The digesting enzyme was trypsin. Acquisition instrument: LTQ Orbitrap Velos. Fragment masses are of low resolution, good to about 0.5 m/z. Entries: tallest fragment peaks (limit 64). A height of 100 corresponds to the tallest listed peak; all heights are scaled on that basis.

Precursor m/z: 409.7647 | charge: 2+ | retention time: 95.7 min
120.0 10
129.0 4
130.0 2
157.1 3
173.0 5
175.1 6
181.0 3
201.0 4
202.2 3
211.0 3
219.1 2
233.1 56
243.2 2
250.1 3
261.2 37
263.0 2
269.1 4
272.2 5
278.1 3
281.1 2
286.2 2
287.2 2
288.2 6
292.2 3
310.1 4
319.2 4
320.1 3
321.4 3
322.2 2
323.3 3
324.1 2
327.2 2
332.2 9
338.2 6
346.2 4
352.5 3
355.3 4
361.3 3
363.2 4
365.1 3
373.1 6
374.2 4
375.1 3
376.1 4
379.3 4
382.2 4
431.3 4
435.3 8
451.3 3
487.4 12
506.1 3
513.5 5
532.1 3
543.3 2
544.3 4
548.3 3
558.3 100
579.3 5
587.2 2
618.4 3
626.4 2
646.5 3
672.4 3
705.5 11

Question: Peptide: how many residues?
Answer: 7 amino acid residues.

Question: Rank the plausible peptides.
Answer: LFAVLQK (confidence 0.99)

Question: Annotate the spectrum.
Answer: y4 487.4; y5 558.3; y6 705.5; b2 261.2; b3 332.2; b4 431.3; b5 544.3; b6 672.4; y1-H2O 129.0; b2-H2O 243.2; a2 233.1; F immonium 120.0